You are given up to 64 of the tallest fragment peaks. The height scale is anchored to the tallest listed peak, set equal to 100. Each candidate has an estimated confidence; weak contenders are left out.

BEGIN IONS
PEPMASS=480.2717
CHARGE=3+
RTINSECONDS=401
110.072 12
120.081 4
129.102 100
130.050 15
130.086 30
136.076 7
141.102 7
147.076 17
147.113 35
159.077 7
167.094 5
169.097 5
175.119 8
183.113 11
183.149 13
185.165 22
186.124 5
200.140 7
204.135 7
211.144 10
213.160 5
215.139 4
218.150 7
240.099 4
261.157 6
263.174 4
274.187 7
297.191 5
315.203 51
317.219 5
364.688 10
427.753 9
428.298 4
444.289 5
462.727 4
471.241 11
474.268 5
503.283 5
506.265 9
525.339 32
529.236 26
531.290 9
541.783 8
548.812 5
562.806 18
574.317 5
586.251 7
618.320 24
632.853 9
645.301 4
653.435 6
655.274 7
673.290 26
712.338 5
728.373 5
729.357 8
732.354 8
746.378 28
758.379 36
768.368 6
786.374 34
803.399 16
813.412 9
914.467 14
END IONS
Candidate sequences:
- REQDGSLKPLPAK, 99%
Molecular formula: C62H107N19O20; Calculated monoisotopic mass: 1437.7940 Da; Matched intensity: 55%; Backbone bonds with an ion: 8 of 12; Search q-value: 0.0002; Source protein: Alanine--tRNA ligase, mitochondrial (ALA1, P40825); Organism: Saccharomyces cerevisiae; Observed mass: 1437.793 Da
Assignments: 129.102 y(1)-H2O | 315.203 y(3) | 758.379 a(7) | 147.113 y(1) | 786.374 b(7) | 525.339 y(5) | 130.086 y(1)-NH3 | 529.236 b(4) | 673.290 b(6) | 562.806 b(10)++ | 914.467 b(8) | 506.265 b(9)++ | 632.853 y(12)-H2O++ | 218.150 y(2) | 200.140 y(2)-H2O | 655.274 b(6)-H2O | 653.435 y(6) | 768.368 b(7)-H2O | 297.191 y(3)-H2O | 474.268 parent-H2O+++ | 263.174 y(5)++

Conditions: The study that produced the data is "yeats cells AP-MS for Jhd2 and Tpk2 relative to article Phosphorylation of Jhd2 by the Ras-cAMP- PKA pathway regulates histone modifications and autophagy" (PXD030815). The sample derives from Saccharomyces cerevisiae. Conditions of this sample: material: affinity-purified protein complexes from cell lysate; medium: YPD rich medium; time: grown to OD600 1.0; extract: anti-FLAG or IgG bead affinity purification, on-bead trypsin digest. Proteins were cut into peptides with trypsin. The fragmentation method was HCD, and the measurements were made on Q Exactive HF.